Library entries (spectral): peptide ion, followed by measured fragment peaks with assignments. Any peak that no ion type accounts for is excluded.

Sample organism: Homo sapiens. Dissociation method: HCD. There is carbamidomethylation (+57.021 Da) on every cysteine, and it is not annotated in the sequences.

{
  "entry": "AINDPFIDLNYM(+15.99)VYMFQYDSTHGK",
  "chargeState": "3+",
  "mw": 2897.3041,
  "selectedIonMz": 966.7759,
  "mass_to_charge": [1376.592,1213.528,1113.556,1082.489,935.421,886.429,807.362,771.408,700.367,644.302,586.323,529.272,506.226,473.240,442.239,425.147,414.198,360.156,358.211,343.161,341.193,327.130,311.106,299.170,245.128,230.076,228.133,217.133,204.134,202.082,185.128,157.133,136.076,120.081,110.071],
  "rel": [9,17,6,21,9,5,22,6,5,8,5,11,4,16,4,3,14,5,7,10,12,4,5,10,20,15,4,9,6,5,30,100,34,12,5],
  "ann": ["y11","y10","b10","y9","y8","b8","y7","b7","int(PFIDLN)","y6","int(PFIDL)","y5","int(DLNY)","int(DPFI)","y4","int(NYM(+15.99))","b4","int(DPF)","int(PFI)","int(IND)","y3","int(NDP)","int(YM(+15.99))","b3","int(PF)","int(ND)","int(IN)","int(PF-CO)","y2","int(ND-CO)","b2","a2","immonium Y","immonium F","immonium H"]
}
P(correct): 0.99